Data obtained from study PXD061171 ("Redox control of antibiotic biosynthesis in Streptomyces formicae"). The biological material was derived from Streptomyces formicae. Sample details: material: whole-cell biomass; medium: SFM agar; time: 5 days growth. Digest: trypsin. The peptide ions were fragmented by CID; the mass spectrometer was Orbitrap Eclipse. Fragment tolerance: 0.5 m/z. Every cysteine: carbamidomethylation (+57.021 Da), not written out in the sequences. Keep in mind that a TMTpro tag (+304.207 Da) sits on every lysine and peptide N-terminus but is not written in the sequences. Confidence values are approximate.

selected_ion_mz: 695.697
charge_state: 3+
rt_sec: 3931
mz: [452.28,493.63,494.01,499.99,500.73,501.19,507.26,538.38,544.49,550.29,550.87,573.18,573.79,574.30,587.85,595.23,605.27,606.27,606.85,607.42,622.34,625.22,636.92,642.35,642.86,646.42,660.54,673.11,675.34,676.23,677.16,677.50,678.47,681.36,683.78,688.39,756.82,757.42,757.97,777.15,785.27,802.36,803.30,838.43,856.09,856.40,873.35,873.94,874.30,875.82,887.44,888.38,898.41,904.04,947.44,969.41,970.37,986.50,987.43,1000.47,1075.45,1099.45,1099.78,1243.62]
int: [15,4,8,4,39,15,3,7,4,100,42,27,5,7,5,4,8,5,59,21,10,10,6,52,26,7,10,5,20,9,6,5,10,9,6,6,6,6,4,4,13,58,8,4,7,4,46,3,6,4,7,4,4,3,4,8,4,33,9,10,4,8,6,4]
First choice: TTPAPDLVIANDPDADR
Confidence in the match: firm
Modified residues: only the fixed ones
Explained intensity: 62%
Cleavages seen: 9 of 16
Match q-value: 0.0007
Species: Streptomyces formicae
Order not fixed by the main ion series: T1-T2, P3-A4, P5-D6, N11-D12, P13-A15, D16-R17
Fragment matches: 493.63 -> y9^2+, 500.73 -> b7^2+, 507.26 -> b2, 550.29 -> b8^2+, 573.18 -> y5, 606.85 -> b9^2+, 642.35 -> b10^2+, 675.34 -> b4, 676.23 -> b4 iso1, 756.82 -> b12^2+, 785.27 -> y7-NH3, 802.36 -> y7, 803.30 -> y7 iso1, 873.35 -> y8, 887.44 -> b6, 888.38 -> b6 iso1, 898.41 -> b15^2+, 969.41 -> y9-NH3, 970.37 -> y9-NH3 iso1, 986.50 -> y9, 987.43 -> y9 iso1, 1000.47 -> b7, 1099.45 -> b8